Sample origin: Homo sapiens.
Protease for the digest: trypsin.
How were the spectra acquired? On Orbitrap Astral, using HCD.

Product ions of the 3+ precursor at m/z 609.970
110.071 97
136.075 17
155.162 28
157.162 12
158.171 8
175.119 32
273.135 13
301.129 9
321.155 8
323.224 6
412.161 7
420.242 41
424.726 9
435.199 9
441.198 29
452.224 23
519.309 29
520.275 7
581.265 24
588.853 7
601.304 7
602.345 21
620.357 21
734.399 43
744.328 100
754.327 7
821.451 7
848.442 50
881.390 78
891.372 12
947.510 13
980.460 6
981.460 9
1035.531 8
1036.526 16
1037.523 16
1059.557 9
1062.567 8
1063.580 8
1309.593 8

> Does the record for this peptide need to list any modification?
Yes. Modification(s): a TMTpro tag on the N-terminus.

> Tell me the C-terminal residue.
R = arginine.

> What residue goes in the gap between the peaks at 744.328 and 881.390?
The spacing of 137.062 matches histidine (H), whose residue mass is 137.059.

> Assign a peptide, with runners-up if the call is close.
(+304.21)-DVTNNVHYENYR, probability 99%

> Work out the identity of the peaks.
175.119 [y1+], 452.224 [y3+], 581.265 [y4+], 744.328 [y5+], 881.390 [y6+], 441.198 [y6++], 980.460 [y7+], 1309.593 [y10+], 420.242 [b1+], 519.309 [b2+], 620.357 [b3+], 734.399 [b4+], 848.442 [b5+], 947.510 [b6+], 321.155 [y2-NH3+], 435.199 [y3-NH3+], 602.345 [b3-H2O+], 273.135 [int(HY-CO)], 301.129 [int(HY)], 110.071 [H immonium], 136.075 [Y immonium]